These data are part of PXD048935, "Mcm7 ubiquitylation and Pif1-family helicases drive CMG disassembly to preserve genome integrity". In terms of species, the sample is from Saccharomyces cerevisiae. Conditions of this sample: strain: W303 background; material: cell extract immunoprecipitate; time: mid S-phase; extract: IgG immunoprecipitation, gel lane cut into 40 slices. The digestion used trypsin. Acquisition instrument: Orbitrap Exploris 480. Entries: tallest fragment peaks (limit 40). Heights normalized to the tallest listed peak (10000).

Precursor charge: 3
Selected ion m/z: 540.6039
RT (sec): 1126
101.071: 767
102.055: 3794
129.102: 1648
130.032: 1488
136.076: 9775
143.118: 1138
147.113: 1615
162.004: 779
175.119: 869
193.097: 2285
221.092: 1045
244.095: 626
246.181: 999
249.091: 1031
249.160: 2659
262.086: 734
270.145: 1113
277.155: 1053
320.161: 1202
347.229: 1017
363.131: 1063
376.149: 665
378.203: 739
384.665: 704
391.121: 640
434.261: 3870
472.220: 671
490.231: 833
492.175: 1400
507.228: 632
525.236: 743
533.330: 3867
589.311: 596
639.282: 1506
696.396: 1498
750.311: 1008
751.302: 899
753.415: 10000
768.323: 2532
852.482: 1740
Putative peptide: YLTM(ox)NEVGYVSTVK (high, 99%)
Modifications: oxidation on M4
Chemical formula: C72H114N16O24S
Theoretical neutral mass: 1618.7913 Da
Precursor mass error: -0.9 ppm
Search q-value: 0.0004
Species: Saccharomyces cerevisiae
Order taken from the database: Y1-L2
Ion assignments: 102.055 immonium E, 129.102 y_1-H2O+, 136.076 immonium Y, 147.113 y_1+, 193.097 internal GY-CO, 221.092 internal GY, 244.095 internal NE, 246.181 y_2+, 249.091 internal TM(ox), 249.160 a_2+, 262.086 internal M(ox)N, 277.155 b_2+, 320.161 internal VGY, 347.229 y_3+, 363.131 internal TM(ox)N, 378.203 b_3+, 434.261 y_4+, 492.175 internal TM(ox)NE, 507.228 b_4-H2O+, 525.236 b_4+, 533.330 y_5+, 639.282 b_5+, 696.396 y_6+, 750.311 b_6-H2O+, 751.302 b_6-NH3+, 753.415 y_7+, 768.323 b_6+, 852.482 y_8+